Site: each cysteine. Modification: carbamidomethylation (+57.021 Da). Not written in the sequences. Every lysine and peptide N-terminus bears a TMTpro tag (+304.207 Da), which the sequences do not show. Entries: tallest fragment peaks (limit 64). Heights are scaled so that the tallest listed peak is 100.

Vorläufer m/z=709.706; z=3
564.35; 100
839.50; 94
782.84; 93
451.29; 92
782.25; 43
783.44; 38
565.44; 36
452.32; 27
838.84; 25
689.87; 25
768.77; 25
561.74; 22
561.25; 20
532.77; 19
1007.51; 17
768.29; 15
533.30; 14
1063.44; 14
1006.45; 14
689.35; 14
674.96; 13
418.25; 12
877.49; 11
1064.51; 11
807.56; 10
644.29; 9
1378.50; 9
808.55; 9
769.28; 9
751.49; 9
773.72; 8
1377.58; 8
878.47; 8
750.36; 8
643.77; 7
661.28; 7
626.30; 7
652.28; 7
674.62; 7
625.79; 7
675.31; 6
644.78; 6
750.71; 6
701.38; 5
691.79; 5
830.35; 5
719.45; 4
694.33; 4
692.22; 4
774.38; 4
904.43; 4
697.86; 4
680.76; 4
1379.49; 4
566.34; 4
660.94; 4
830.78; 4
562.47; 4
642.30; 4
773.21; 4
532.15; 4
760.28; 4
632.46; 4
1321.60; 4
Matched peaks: y1 +K at 451.29, y2 +L at 564.35, y3 +W at 750.36, y4 +G at 807.56, y6 +PC at 1064.51, y6++ at 533.30, y7++ +G at 561.74, y8++ +E at 626.30, b1 +L at 418.25, b6 at 877.49, b7 +E at 1006.45, b8 +G at 1063.44, b8++ at 532.15, b10++ +PC at 660.94, b11 +G at 1377.58, b11++ at 689.35, b12++ +W at 782.84, b13++ +L at 838.84, y1 M+1 at 452.32, y2 M+1 at 565.44, b6 M+1 at 878.47
Matches:
1. LSEGGEEGPCGWLK [confident, 99%]
Modified residues: only the fixed ones | Chemical formula: C81[13C]14H149N19[15N]4O29S | Explained intensity: 52% | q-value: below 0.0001 | Protein's organism: Streptomyces formicae | Precursor neutral mass: 2126.096 Da | Stretches of unproven order: S2-E6, P9-C10

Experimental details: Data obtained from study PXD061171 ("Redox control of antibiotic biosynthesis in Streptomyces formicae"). In terms of species, the sample is from Streptomyces formicae. Sample details: material: whole-cell biomass; medium: SFM agar; time: 5 days growth. The protein sample was treated with trypsin for digestion. Instrument = Orbitrap Eclipse; fragmentation = CID. Fragment tolerance: 0.5 m/z.